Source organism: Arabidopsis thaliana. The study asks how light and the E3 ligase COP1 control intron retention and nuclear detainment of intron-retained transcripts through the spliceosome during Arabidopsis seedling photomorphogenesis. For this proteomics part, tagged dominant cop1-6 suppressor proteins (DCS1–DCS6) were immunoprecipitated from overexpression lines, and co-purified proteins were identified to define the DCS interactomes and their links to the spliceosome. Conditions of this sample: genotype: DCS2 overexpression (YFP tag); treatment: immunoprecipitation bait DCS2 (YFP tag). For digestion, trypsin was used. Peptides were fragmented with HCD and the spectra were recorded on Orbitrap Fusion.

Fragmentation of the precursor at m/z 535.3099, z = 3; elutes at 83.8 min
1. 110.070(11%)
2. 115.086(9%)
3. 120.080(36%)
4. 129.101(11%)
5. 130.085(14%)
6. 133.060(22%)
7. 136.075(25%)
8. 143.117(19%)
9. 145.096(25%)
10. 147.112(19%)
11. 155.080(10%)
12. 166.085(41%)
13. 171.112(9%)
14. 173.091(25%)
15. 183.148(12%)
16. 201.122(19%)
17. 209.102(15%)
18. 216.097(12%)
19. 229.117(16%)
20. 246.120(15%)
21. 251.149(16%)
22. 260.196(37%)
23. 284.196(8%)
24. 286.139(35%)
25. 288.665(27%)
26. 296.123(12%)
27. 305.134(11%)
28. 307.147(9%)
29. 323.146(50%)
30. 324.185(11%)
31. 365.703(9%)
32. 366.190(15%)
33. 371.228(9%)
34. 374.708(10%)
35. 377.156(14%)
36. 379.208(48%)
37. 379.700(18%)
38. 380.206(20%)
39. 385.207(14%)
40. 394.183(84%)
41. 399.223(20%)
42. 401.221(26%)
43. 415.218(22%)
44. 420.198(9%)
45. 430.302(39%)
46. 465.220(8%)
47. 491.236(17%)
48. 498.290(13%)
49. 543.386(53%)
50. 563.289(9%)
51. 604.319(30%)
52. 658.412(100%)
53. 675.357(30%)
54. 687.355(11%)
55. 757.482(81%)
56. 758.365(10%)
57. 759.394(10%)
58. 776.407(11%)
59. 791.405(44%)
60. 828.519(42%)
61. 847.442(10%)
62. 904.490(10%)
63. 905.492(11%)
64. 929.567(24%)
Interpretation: ANHAPIATAVDIGILK - confident
PTMs: none
Calculated monoisotopic mass: 1602.9093 Da
Bond coverage: 12 of 15
Protein: ATP synthase epsilon chain, chloroplastic (atpE, P09468)
Location: 35-50
Species: Arabidopsis thaliana
Peptide ends: one end was not made by the enzyme
Peak annotations: 147.11 = y1, 260.20 = y2, 430.30 = y4, 543.39 = y5, 658.41 = y6, 757.48 = y7, 828.52 = y8, 929.57 = y9, 323.15 = b3, 394.18 = b4, 491.24 = b5, 246.12 = b5++, 604.32 = b6, 675.36 = b7, 776.41 = b8, 847.44 = b9, 129.10 = y1-H2O, 130.09 = y1-NH3, 305.13 = b3-H2O, 377.16 = b4-NH3, 379.70 = b8-H2O++, 415.22 = b9-H2O++, 366.19 = a4, 143.12 = int. AV-CO, 145.10 = int. AT-CO, 155.08 = int. AT-H2O, 171.11 = int. AV, 173.09 = int. AT, 201.12 = int. DI-CO, 209.10 = int. HA, 229.12 = int. DI, 284.20 = int. IGI, 286.14 = int. AVD, 385.21 = int. VDIG, 399.22 = int. AVDI, 420.20 = int. NHAP, 110.07 = Imm-H